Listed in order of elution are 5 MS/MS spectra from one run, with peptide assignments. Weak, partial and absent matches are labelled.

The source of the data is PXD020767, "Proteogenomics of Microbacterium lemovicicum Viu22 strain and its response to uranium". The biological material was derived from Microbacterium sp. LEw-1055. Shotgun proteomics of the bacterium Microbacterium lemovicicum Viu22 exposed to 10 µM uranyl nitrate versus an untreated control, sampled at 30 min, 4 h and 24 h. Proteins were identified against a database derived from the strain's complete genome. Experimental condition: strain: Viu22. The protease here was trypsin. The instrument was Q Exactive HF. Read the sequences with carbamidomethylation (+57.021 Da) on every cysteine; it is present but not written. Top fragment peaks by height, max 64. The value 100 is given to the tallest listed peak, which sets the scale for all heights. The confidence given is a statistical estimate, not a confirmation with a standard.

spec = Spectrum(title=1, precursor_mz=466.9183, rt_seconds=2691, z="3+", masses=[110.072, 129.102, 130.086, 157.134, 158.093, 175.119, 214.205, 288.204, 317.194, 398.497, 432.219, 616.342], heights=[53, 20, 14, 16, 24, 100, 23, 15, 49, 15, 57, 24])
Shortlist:
* LSEHTTIALDAAR via the M+1 peak, 90%
Modifications: none | Molecular formula: C59H100N18O21 | Matched intensity: 75% | Residues the ladder does not order: L1-I7, A8-L9
Fragment assignments: immonium H = 110.072, y1-NH3 = 158.093, y1 = 175.119, y3 = 317.194, y4 = 432.219, y6 = 616.342

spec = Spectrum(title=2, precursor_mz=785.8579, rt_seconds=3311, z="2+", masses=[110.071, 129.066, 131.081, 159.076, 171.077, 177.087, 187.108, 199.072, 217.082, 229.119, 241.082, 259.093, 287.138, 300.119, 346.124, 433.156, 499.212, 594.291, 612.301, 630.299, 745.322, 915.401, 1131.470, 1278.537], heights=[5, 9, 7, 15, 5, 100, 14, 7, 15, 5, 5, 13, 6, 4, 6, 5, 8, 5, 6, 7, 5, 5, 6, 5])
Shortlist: unassigned

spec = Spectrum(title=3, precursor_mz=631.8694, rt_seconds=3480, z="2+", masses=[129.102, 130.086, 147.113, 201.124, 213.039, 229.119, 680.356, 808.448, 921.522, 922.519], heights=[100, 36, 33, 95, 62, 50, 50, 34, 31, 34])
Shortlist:
* DIILKPVVSEK and a sodium ion in place of a proton (+21.982 Da), position not fixed by the fragments, 90%
Fragment assignments: y1-H2O = 129.102, y1-NH3 = 130.086, y1 = 147.113, a2 = 201.124, b2 = 229.119, y6 = 680.356, y7 = 808.448, y8 = 921.522, y8+i = 922.519

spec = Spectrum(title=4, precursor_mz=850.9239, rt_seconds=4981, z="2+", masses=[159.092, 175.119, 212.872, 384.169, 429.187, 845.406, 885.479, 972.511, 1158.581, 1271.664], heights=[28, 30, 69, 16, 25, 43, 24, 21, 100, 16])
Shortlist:
* GGGAWLGESPLSVNAER via the M+1 peak, 90%
Modifications: none | Molecular formula: C73H114N22O25 | Matched intensity: 65% | Residues the ladder does not order: G1-W5, G7-E8, P10-E16
Fragment assignments: immonium W = 159.092, y1 = 175.119, b5 = 429.187, y8 = 885.479, y9 = 972.511, y11 = 1158.581, y12 = 1271.664

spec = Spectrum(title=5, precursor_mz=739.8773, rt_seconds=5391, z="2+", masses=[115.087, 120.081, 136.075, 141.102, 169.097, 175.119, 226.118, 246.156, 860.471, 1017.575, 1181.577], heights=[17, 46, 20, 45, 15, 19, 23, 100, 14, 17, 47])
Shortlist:
* APQGTYISWLDAR via the M+1 peak, 90%
Modifications: none | Molecular formula: C67H100N18O20 | Matched intensity: 65% | Residues the ladder does not order: A1-P2, Q3-Y6, I7-D11
Fragment assignments: immonium Y = 136.075, a2 = 141.102, b2 = 169.097, y1 = 175.119, int. PQ = 226.118, y2 = 246.156, y7 = 860.471